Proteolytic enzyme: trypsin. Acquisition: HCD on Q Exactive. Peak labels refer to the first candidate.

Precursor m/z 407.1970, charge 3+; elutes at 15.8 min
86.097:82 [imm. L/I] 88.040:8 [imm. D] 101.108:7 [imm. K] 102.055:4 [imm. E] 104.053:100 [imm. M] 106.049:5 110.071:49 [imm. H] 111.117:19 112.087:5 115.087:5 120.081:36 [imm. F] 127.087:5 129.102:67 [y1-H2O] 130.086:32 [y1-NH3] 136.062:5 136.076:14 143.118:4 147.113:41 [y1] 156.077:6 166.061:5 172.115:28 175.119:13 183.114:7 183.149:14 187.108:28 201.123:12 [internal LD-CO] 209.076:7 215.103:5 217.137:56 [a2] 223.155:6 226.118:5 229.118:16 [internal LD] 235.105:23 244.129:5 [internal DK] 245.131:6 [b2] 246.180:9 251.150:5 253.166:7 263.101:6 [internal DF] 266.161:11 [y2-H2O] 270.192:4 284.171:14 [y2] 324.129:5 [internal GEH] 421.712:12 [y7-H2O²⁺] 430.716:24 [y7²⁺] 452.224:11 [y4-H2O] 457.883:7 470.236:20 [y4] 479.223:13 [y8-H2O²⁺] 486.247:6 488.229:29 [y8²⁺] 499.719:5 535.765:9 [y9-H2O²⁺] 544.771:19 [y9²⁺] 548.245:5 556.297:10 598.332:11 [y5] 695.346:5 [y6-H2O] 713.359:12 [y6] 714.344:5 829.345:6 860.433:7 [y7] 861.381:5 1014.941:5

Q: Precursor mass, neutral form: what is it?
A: Using (m/z − 1.00728) × 3, the mass is 1218.569 Da.

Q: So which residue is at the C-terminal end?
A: Lysine, K.

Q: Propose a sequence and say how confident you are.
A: MLDFDKGEHK - 99%

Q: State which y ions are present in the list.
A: y1, y2, y4, y5, y6, y7, y8 and y9.

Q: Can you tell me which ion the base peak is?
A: m/z 104.053: imm. M, the immonium ion of methionine.

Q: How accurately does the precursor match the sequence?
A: The theoretical m/z is 407.1974, which gives an error of -0.9 ppm.

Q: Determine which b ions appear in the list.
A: b2.